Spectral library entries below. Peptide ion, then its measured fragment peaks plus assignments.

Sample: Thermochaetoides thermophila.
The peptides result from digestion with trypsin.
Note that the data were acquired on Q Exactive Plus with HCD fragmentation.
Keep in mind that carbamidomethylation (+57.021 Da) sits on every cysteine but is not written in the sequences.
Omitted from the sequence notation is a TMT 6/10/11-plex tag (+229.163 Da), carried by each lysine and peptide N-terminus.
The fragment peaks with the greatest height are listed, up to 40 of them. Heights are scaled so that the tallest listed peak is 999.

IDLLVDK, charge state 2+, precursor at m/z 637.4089
120.080 = 48 / 136.075 = 44 / 173.149 = 59 / 173.465 = 114 /
176.159 = 49 / 230.170 = 743 (tag ion) / 315.258 = 192 (a(1)) / 343.253 = 290 (b(1)) /
376.274 = 973 (y(1)) / 457.276 = 42 (y(6)-H2O++) / 458.280 = 888 (b(2)) / 476.307 = 68 /
491.301 = 334 (y(2)) / 533.266 = 50 / 543.369 = 58 (a(3)) / 571.364 = 405 (b(3)) /
575.373 = 64 / 590.370 = 390 (y(3)) / 628.404 = 114 (p-H2O++) / 648.292 = 73 /
656.451 = 55 (a(4)) / 684.448 = 538 (b(4)) / 691.433 = 81 / 703.453 = 363 (y(4)) /
734.346 = 147 / 761.380 = 78 / 774.475 = 42 / 783.517 = 330 (b(5)) /
816.537 = 578 (y(5)) / 845.503 = 38 / 898.543 = 691 (b(6)) / 916.556 = 140 /
924.444 = 58 / 931.564 = 554 (y(6)) / 1044.649 = 216 / 1098.663 = 81 /
1101.672 = 56 / 1115.685 = 366 / 1116.685 = 999 / 1119.694 = 713
P(correct): 0.99

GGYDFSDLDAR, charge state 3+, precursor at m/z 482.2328
110.071 = 20 / 120.080 = 539 (imm(F)) / 136.075 = 55 (imm(Y)) / 157.060 = 18 /
158.092 = 27 (y(1)-NH3) / 173.469 = 27 / 175.118 = 79 (y(1)) / 201.123 = 37 (int. DL-CO) /
203.066 = 26 (int. SD) / 217.096 = 19 (int. FS-H2O) / 229.117 = 16 (int. DL) / 229.129 = 36 (y(2)-NH3) /
230.169 = 47 (tag ion) / 235.107 = 30 (int. FS) / 240.144 = 20 / 246.155 = 452 (y(2)) /
248.180 = 24 / 344.156 = 13 (y(3)-NH3) / 344.212 = 97 (b(2)) / 361.182 = 129 (y(3)) /
376.275 = 40 / 474.266 = 182 (y(4)) / 479.280 = 86 (a(3)) / 489.358 = 15 /
507.275 = 181 (b(3)) / 524.302 = 17 / 539.332 = 17 / 550.316 = 48 /
589.292 = 217 (y(5)) / 621.299 = 41 / 622.302 = 999 (b(4)) / 658.314 = 24 (y(6)-H2O) /
676.324 = 297 (y(6)) / 686.308 = 14 / 741.374 = 41 (a(5)) / 767.424 = 23 /
769.369 = 96 (b(5)) / 823.393 = 35 (y(7)) / 838.389 = 14 (b(6)-H2O) / 971.428 = 56 (b(7))
P(correct): 0.99

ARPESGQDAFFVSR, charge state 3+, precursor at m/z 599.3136
120.080 = 445 (imm(F)) / 173.467 = 363 / 175.118 = 424 (y(1)) / 230.170 = 238 (tag ion) /
245.123 = 147 (y(2)-NH3) / 342.203 = 122 (b(4)++) / 343.253 = 113 / 433.277 = 117 /
433.781 = 161 / 440.281 = 174 (b(2)-NH3) / 442.322 = 181 / 508.286 = 262 (y(4)) /
535.773 = 999 (b(8)++) / 555.819 = 121 / 568.318 = 184 / 571.292 = 446 (b(9)++) /
593.308 = 372 (p-H2O+++) / 612.359 = 109 / 630.829 = 156 / 644.827 = 754 (b(10)++) /
655.353 = 259 (y(5)) / 666.374 = 149 (b(4)-NH3) / 718.359 = 429 (b(11)++) / 726.392 = 683 (y(6)) /
755.460 = 272 / 762.401 = 129 / 810.428 = 114 (b(6)-NH3) / 816.409 = 124 /
818.463 = 282 / 818.961 = 495 / 819.897 = 300 / 820.402 = 409 /
820.906 = 454 / 821.408 = 648 / 841.420 = 288 (y(7)) / 865.552 = 178 /
866.557 = 189 / 1026.493 = 124 (y(9)) / 1113.525 = 111 (y(10)) / 1339.630 = 110 (y(12))
P(correct): 0.99

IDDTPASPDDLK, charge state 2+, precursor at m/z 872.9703
110.071 = 126 / 136.075 = 127 / 173.463 = 341 / 173.473 = 160 /
175.118 = 141 / 230.170 = 874 (tag ion) / 248.180 = 709 / 315.258 = 98 (a(1)) /
343.254 = 238 (b(1)) / 376.275 = 460 (y(1)) / 458.280 = 474 (b(2)) / 489.358 = 747 (y(2)) /
571.339 = 106 / 573.306 = 999 (b(3)) / 604.387 = 370 (y(3)) / 674.354 = 402 (b(4)) /
815.966 = 129 / 816.464 = 493 (y(5)) / 830.529 = 239 / 842.445 = 187 (b(6)) /
845.958 = 134 / 850.954 = 100 / 856.505 = 156 / 859.457 = 94 /
863.964 = 185 (p-H2O++) / 864.460 = 299 (p-NH3++) / 903.496 = 185 (y(6)) / 911.462 = 133 (b(7)-H2O) /
929.474 = 321 (b(7)) / 974.530 = 108 (y(7)) / 1071.585 = 576 (y(8)) / 1141.556 = 180 (b(9)) /
1172.630 = 526 (y(9)) / 1256.582 = 482 (b(10)) / 1287.665 = 311 (y(10)) / 1369.663 = 128 (b(11)) /
1402.689 = 150 (y(11)) / 1570.782 = 99 / 1586.809 = 199 / 1587.807 = 333
P(correct): 0.99

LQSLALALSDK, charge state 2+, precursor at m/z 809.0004
110.071 = 96 / 120.081 = 152 / 136.075 = 136 / 173.464 = 179 /
175.119 = 116 / 230.170 = 962 (tag ion) / 248.180 = 194 / 315.258 = 223 (a(1)) /
343.253 = 377 (b(1)) / 376.275 = 999 (y(1)) / 471.311 = 367 (b(2)) / 491.301 = 122 (y(2)) /
505.316 = 95 / 558.343 = 302 (b(3)) / 578.336 = 365 (y(3)) / 643.433 = 154 (a(4)) /
671.428 = 353 (b(4)) / 691.418 = 300 (y(4)) / 742.465 = 560 (b(5)) / 762.455 = 412 (y(5)) /
799.997 = 215 (p-H2O++) / 855.548 = 473 (b(6)) / 875.539 = 369 (y(6)) / 891.418 = 100 /
926.587 = 427 (b(7)) / 946.575 = 419 (y(7)) / 950.503 = 87 / 1039.670 = 239 (b(8)) /
1059.660 = 156 (y(8)) / 1126.704 = 111 (b(9)) / 1146.691 = 229 (y(9)) / 1200.603 = 95 /
1233.605 = 121 / 1241.727 = 388 (b(10)) / 1257.728 = 78 (y(10)-NH3) / 1274.749 = 274 (y(10)) /
1387.836 = 163 / 1459.882 = 330 / 1461.884 = 391 / 1462.880 = 507
P(correct): 0.99

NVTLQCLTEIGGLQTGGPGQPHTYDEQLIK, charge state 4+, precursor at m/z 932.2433
173.468 = 631 / 230.170 = 174 (tag ion) / 357.158 = 367 / 376.274 = 497 (y(1)) /
427.748 = 239 / 473.254 = 399 / 484.292 = 153 / 489.357 = 236 (y(2)) /
544.329 = 331 (b(3)) / 571.316 = 507 / 580.320 = 322 / 635.835 = 287 /
657.410 = 504 (b(4)) / 720.412 = 202 / 727.896 = 135 (y(10)-H2O++) / 736.898 = 346 (y(10)++) /
785.471 = 999 (b(5)) / 854.495 = 296 / 859.542 = 152 (y(5)) / 877.966 = 276 (y(13)++) /
906.478 = 208 (y(14)++) / 906.981 = 269 (y(14)++ isotope) / 934.984 = 515 (y(15)++) / 945.500 = 648 (b(6)) /
974.569 = 142 (y(6)) / 985.510 = 481 (y(16)++) / 1041.029 = 394 (y(17)-NH3++) / 1049.534 = 189 (y(17)++) /
1058.586 = 392 (b(7)) / 1112.567 = 167 / 1134.582 = 228 (y(19)++) / 1137.627 = 227 (y(7)) /
1154.600 = 251 (y(20)-NH3++) / 1159.636 = 235 (b(8)) / 1163.103 = 553 (y(20)++) / 1219.644 = 151 (y(21)++) /
1238.691 = 284 (y(8)) / 1239.679 = 178 / 1288.672 = 336 (b(9)) / 1472.793 = 594 (y(10))
P(correct): 0.99